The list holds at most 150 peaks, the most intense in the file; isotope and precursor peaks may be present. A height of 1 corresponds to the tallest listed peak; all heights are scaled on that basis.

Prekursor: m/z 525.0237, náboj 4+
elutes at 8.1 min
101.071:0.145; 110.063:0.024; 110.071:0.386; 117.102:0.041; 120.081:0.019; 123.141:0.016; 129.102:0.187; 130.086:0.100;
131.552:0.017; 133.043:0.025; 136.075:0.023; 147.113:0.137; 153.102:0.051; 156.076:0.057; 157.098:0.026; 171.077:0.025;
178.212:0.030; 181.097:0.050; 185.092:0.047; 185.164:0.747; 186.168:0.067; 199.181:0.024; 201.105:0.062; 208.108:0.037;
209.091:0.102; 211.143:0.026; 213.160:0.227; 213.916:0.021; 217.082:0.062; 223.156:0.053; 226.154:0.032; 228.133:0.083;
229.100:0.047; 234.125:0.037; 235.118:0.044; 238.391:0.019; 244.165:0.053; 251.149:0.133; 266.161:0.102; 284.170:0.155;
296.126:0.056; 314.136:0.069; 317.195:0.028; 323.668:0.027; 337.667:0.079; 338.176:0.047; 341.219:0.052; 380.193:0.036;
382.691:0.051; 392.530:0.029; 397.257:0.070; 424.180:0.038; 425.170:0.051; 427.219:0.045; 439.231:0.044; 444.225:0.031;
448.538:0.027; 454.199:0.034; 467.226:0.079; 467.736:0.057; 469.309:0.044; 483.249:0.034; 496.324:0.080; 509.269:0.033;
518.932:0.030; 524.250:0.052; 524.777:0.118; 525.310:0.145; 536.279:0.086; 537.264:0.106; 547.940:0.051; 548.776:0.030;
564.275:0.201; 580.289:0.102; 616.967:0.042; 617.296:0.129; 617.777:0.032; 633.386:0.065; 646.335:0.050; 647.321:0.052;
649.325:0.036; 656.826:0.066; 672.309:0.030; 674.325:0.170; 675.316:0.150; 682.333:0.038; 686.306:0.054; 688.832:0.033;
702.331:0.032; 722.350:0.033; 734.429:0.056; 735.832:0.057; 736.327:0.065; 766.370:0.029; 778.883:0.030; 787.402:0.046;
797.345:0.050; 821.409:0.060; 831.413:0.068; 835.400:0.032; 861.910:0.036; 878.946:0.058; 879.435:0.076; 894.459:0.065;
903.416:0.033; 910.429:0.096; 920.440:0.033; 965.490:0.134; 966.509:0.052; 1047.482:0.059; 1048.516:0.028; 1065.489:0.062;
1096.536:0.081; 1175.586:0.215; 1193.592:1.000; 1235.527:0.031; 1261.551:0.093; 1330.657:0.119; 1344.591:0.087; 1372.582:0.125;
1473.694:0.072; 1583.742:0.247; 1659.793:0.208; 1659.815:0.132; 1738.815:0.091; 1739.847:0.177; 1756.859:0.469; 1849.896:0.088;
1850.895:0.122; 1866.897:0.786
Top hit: LVQPSELHPMAC(cam)THVLHK
Estimated probability: 0.99
Theoretical neutral mass: 2096.0659 Da
Precursor mass error: -0.1 ppm
Explained intensity: 62%
Measured neutral mass: 2096.066 Da
Stretches of unproven order: L1-V2, S5-L7
Ion assignments: immonium Q at 101.071 | immonium H at 110.071 | y1-H2O at 129.102 | y1-NH3 at 130.086 | immonium C(cam) at 133.043 | y1 at 147.113 | PS-CO internal at 157.098 | PS internal at 185.092 | a2 at 185.164 | a2 13C at 186.168 | PM-CO internal at 201.105 | b2 at 213.160 | SE internal at 217.082 | LH-CO internal at 223.156 | VQ internal at 228.133 | PM internal at 229.100 | HP internal at 235.118 | LH internal at 251.149 | y2-H2O at 266.161 | y2 at 284.170 | PSE-H2O internal at 296.126 | PSE internal at 314.136 | y5++ at 317.195 | b3 at 341.219 | ELH internal at 380.193 | y3 at 397.257 | PSEL internal at 427.219 | y11+++ at 444.225 | SELH internal at 467.226 | y8++ at 483.249 | y4 at 496.324 | y9++ at 548.776 | PSELH internal at 564.275 | y5 at 633.386 | y11-H2O++ at 656.826 | b12++ at 682.333 | y6 at 734.429 | y14-H2O++ at 821.409 | y15++ at 878.946 | y7 at 894.459 | y8 at 965.490 | y9 at 1096.536 | y10-H2O at 1175.586 | y10 at 1193.592 | y11 at 1330.657 | b14-H2O at 1583.742 | y14 at 1659.815 | y15-NH3 at 1739.847 | y15 at 1756.859 | y16-H2O at 1866.897

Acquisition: The sample was digested using trypsin. Acquired on Orbitrap Fusion Lumos.